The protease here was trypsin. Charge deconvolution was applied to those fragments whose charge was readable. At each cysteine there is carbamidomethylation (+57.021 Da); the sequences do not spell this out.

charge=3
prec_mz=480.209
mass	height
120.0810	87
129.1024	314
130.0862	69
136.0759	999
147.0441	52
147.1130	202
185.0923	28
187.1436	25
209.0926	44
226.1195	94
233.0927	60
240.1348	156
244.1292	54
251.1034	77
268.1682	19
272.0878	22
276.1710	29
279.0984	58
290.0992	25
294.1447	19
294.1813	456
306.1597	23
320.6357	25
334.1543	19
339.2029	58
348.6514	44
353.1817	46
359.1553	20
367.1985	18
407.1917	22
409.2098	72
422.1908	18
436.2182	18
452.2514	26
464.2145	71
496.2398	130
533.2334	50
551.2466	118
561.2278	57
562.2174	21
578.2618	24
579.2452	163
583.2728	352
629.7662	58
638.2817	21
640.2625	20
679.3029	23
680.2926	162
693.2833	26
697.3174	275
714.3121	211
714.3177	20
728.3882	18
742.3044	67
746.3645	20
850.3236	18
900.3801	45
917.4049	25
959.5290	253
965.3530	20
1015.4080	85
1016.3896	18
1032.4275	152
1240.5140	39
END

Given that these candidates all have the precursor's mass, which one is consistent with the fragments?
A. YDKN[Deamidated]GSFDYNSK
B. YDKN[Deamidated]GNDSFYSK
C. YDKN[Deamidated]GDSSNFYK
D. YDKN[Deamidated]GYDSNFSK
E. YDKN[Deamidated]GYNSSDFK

Which one? E, YDKN[Deamidated]GYNSSDFK. Count of matched b and y ions: 7 for A, 8 for B, 7 for C, 9 for D and 13 for E.

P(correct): 98%
Peaks accounted for: 136.0759 = imm(Y) | 294.1813 = y2 | 583.2728 = y5 | 129.1024 = y1-H2O | 697.3174 = y6 | 714.3121 = a6 | 147.1130 = y1 | 579.2452 = b5 | 680.2926 = y6-NH3 | 1032.4275 = y9 | 496.2398 = y4 | 551.2466 = a5 | 120.0810 = imm(F) | 1015.4080 = y9-NH3 | 251.1034 = a2 | 409.2098 = y3 | 464.2145 = KN[Deamidated]GY internal | 130.0862 = y1-NH3 | 742.3044 = b6 | 279.0984 = b2 | 629.7662 = y11-NH3 2+ | 561.2278 = b5-H2O | 244.1292 = DK internal | 900.3801 = y8-NH3 | 276.1710 = y2-H2O | 290.0992 = SSD internal | 917.4049 = y8 | 679.3029 = y6-H2O | 272.0878 = SSD-H2O internal | 407.1917 = b3 | 638.2817 = y11 2+ | 562.2174 = b5-NH3 | 359.1553 = DKN[Deamidated] internal